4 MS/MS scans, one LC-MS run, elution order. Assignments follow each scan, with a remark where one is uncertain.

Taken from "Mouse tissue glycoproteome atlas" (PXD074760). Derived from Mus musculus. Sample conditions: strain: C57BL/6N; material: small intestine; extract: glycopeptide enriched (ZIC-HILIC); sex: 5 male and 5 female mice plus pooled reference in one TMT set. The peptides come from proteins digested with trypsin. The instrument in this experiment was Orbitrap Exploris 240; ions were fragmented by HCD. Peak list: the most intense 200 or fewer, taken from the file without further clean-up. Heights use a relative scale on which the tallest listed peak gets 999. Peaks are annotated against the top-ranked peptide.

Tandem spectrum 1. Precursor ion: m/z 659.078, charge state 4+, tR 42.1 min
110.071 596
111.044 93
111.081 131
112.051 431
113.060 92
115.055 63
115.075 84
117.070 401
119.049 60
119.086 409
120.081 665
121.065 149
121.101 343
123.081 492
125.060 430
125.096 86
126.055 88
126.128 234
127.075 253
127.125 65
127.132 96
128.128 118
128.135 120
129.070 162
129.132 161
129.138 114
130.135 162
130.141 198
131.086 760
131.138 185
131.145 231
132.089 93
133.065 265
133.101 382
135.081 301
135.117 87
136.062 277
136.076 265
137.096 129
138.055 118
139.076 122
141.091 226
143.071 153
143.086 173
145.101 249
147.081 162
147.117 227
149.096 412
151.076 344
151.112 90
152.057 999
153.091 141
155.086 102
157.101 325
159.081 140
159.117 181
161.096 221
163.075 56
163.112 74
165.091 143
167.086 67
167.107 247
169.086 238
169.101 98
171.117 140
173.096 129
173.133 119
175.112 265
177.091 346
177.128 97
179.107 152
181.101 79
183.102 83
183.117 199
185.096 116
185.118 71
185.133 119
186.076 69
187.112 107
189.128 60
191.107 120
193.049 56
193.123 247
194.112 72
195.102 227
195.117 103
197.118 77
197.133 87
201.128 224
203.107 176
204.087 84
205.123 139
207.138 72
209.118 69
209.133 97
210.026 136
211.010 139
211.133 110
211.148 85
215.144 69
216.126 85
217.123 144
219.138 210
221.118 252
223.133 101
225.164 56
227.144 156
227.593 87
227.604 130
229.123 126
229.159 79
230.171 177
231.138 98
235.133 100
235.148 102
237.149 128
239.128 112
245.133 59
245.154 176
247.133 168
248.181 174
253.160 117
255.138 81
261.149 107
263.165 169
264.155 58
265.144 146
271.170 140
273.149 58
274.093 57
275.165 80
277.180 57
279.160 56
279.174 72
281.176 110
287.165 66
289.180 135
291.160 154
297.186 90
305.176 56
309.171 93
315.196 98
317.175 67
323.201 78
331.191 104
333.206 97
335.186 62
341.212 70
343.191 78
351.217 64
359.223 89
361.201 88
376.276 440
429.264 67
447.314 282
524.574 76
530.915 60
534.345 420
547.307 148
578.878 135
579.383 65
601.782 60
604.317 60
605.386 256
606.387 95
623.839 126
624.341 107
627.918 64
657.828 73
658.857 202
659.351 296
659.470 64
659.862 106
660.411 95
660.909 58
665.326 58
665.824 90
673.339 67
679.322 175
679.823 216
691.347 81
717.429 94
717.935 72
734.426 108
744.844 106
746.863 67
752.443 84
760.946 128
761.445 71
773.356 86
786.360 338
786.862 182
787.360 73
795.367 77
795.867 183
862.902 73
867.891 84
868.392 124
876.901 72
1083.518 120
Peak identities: imm(F) 120.081 | imm(H) 110.071 | y1 376.276 | y3 534.345 | b13-H2O++ 786.360 | y2 447.314 | imm(Y) 136.076 | y4 605.386 | reporter ion 126.128 | reporter ion 131.145 | b11++ isotope 679.823 | reporter ion 130.141 | reporter ion 131.138 | b13-H2O++ isotope 786.862 | tag ion 230.171 | b11++ 679.322 | reporter ion 130.135 | reporter ion 129.132 | b14-H2O++ isotope 868.392 | b9 1083.518 | reporter ion 128.135 | reporter ion 128.128 | reporter ion 129.138 | y5 734.426 | b12++ 744.844 | reporter ion 127.132 | y4 isotope 606.387 | b14-H2O++ 867.891 | b5 691.347 | b13++ 795.367 | b13-H2O++ 2nd isotope 787.360 | b14++ 876.901 | b5-H2O 673.339 | reporter ion 127.125 | b4 604.317 | b10-H2O++ 601.782
Top candidate: (+229.16)-SEASSFSASHHMTYFEASAK(+229.16) (90%)
Formula: C110[13C]8H175N27[15N]2O37S
From protein: Ras-related protein R-Ras (Rras, P10833)

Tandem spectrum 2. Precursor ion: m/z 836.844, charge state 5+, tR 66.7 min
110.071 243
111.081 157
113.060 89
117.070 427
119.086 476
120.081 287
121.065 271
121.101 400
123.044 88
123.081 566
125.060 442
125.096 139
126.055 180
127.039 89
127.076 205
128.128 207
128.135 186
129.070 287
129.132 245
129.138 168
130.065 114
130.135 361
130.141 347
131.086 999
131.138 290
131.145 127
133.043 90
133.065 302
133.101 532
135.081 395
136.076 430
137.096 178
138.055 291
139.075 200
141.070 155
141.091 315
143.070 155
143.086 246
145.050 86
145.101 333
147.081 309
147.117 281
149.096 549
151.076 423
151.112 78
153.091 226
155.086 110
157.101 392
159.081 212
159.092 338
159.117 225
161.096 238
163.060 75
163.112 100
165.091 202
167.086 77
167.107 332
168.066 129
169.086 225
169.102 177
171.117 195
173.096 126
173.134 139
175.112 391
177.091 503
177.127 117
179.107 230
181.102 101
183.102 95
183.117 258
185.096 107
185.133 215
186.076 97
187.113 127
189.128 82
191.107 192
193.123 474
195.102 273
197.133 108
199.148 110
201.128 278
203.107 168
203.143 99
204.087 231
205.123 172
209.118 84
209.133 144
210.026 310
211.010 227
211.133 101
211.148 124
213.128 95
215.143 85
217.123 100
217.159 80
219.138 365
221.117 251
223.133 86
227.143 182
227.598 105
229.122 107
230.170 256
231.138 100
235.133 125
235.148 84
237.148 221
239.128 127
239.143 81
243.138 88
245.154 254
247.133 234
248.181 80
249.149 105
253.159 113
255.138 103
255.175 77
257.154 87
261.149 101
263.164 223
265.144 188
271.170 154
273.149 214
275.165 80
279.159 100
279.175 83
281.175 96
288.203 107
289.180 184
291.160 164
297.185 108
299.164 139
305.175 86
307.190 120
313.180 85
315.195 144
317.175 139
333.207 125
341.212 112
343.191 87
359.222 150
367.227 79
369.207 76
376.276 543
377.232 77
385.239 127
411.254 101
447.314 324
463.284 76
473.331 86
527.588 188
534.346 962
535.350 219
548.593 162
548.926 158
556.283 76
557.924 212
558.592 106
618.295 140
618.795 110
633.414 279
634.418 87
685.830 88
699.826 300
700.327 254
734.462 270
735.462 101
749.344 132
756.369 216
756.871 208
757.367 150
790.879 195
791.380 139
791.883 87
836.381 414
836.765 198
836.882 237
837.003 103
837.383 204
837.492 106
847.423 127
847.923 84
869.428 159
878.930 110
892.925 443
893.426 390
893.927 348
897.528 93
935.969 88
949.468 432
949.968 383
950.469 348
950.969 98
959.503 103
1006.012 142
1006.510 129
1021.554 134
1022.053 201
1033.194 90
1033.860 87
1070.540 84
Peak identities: y3 534.346 | y1 376.276 | b13++ 892.925 | b14++ 949.468 | imm(Y) 136.076 | b13++ isotope 893.426 | b14++ isotope 949.968 | reporter ion 130.135 | b14++ 2nd isotope 950.469 | b13++ 2nd isotope 893.927 | reporter ion 130.141 | imm(W) 159.092 | y2 447.314 | b10++ 699.826 | reporter ion 131.138 | y4 633.414 | y5 734.462 | tag ion 230.170 | b10++ isotope 700.327 | reporter ion 129.132 | imm(H) 110.071 | y3 isotope 535.350 | b11++ 756.369 | b12+++ 557.924 | b11++ isotope 756.871 | reporter ion 128.128 | y15++ isotope 1022.053 | reporter ion 128.135 | reporter ion 129.138 | y5-NH3++ 359.222 | b11++ 2nd isotope 757.367 | b15++ 1006.012 | b9++ 618.295 | y15++ 1021.554 | b15++ isotope 1006.510 | reporter ion 131.145 | b9++ isotope 618.795 | y5 isotope 735.462 | b14++ 3rd isotope 950.969 | y6 897.528 | b24+++ 1033.194 | imm(C(cam)) 133.043 | y4 isotope 634.418
Top candidate: (+229.16)-VSMHQDNHGYIC(+57.02)LLIQGATK(+229.16)EDAGWYTVSAK(+229.16) (90%)
Formula: C177[13C]12H294N45[15N]3O54S2
From protein: Palladin (Palld, Q9ET54)

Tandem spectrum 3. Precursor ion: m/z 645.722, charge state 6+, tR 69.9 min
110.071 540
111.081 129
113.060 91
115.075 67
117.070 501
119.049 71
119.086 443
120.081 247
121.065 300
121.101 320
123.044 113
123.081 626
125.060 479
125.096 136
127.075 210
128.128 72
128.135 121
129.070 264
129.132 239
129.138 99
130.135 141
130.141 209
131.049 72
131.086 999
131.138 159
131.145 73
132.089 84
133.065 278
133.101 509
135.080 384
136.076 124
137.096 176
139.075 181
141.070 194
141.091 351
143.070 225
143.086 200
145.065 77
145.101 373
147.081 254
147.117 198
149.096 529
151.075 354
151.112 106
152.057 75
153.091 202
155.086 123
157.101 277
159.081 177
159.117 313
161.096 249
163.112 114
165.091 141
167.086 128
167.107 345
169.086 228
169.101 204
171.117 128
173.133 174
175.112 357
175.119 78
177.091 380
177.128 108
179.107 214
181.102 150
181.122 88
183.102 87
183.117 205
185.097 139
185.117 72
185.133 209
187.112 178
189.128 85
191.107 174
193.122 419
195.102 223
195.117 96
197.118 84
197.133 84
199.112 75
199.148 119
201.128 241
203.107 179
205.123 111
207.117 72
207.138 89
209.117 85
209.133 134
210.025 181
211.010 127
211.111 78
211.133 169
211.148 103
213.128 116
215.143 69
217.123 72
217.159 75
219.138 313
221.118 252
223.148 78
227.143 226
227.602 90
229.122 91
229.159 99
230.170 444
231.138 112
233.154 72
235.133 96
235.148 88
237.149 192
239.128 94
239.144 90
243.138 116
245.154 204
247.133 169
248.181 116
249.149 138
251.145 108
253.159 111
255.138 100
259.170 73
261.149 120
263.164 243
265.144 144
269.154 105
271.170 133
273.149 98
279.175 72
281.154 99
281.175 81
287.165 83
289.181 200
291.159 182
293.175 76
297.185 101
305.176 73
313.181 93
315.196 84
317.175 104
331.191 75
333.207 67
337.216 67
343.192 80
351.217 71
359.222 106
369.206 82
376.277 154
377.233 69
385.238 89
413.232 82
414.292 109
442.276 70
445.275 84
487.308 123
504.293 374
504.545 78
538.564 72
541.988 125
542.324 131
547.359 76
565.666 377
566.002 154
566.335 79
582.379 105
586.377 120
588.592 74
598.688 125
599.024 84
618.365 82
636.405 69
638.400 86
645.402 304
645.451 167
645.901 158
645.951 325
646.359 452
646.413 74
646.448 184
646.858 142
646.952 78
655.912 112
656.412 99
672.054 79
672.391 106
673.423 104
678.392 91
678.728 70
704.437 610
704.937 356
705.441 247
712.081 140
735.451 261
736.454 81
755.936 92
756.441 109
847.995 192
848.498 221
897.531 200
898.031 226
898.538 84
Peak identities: y11++ 704.437 | imm(H) 110.071 | tag ion 230.170 | b12+++ 565.666 | b10+++ 504.293 | y11++ isotope 704.937 | y7 735.451 | y11++ 2nd isotope 705.441 | imm(F) 120.081 | reporter ion 129.132 | b13++ isotope 898.031 | b12++ isotope 848.498 | reporter ion 130.141 | b13++ 897.531 | b12++ 847.995 | reporter ion 131.138 | b12+++ isotope 566.002 | reporter ion 130.135 | b11+++ isotope 542.324 | b11+++ 541.988 | b13+++ 598.688 | b3 487.308 | reporter ion 128.135 | b4 586.377 | y4-NH3++ 213.128 | y10++ 655.912 | b10++ isotope 756.441 | y9++ 582.379 | y10++ isotope 656.412 | reporter ion 129.138 | b10++ 755.936 | y6 638.400 | b13+++ isotope 599.024 | b13++ 2nd isotope 898.538 | y7 isotope 736.454 | b12+++ 2nd isotope 566.335 | y1 175.119 | reporter ion 131.145 | reporter ion 128.128 | y4 442.276
Top candidate: (+229.16)-GSLVHVK(+229.16)DTDIAVHTFLGIPFAK(+229.16)PPVGPLR (90%)
Formula: C173[13C]12H297N42[15N]3O44
From protein: Pyrethroid hydrolase Ces2e (Ces2e, Q8BK48)

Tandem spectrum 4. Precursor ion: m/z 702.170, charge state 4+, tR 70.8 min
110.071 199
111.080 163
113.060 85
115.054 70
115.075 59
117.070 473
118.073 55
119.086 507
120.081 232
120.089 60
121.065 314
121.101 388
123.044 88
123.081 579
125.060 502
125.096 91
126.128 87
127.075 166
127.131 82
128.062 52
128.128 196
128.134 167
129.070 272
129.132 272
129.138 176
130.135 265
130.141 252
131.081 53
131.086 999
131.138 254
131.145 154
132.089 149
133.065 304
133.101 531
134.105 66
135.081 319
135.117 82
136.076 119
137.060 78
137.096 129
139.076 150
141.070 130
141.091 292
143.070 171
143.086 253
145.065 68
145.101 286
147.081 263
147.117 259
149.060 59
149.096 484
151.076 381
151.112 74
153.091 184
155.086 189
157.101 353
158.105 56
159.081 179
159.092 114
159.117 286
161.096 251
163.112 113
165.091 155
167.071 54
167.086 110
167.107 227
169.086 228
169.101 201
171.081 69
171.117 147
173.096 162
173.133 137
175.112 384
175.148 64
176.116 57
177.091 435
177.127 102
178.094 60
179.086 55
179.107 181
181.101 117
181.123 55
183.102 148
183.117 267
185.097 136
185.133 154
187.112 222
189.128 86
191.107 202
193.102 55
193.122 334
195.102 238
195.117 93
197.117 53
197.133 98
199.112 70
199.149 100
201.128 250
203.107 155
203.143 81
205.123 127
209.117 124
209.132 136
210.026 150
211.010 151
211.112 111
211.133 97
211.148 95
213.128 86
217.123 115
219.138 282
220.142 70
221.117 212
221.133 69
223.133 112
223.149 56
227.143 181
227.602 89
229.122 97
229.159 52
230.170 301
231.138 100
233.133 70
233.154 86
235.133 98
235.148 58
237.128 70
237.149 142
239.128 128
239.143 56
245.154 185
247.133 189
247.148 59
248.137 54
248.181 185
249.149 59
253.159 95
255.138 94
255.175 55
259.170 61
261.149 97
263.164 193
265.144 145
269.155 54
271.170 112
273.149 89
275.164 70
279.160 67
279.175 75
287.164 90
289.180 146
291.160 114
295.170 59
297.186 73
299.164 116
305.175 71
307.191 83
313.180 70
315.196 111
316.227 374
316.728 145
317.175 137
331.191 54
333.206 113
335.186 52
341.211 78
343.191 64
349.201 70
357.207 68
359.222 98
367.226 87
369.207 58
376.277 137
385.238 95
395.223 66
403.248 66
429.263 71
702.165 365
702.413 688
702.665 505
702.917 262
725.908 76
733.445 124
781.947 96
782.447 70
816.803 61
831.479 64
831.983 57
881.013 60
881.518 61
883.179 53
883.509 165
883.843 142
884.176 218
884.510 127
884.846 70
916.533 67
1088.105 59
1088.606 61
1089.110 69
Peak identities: precursor++++ isotope 702.413 | precursor++++ 2nd isotope 702.665 | y3++ 316.227 | precursor++++ 702.165 | tag ion 230.170 | reporter ion 129.132 | reporter ion 130.135 | precursor++++ 3rd isotope 702.917 | reporter ion 131.138 | reporter ion 130.141 | imm(F) 120.081 | reporter ion 128.128 | reporter ion 129.138 | reporter ion 128.134 | reporter ion 131.145 | y3++ isotope 316.728 | y1 376.277 | b9++ 781.947 | reporter ion 126.128 | reporter ion 127.131 | y5-H2O++ 429.263 | b9++ isotope 782.447 | b15++ 2nd isotope 1089.110 | b12++ 916.533 | b10++ 831.479 | b15++ isotope 1088.606 | b11++ isotope 881.518 | b11++ 881.013 | b15++ 1088.105 | b10++ isotope 831.983
Top candidate: (+229.16)-ESQFLK(+229.16)EELVVAVEDVRK(+229.16) (60%)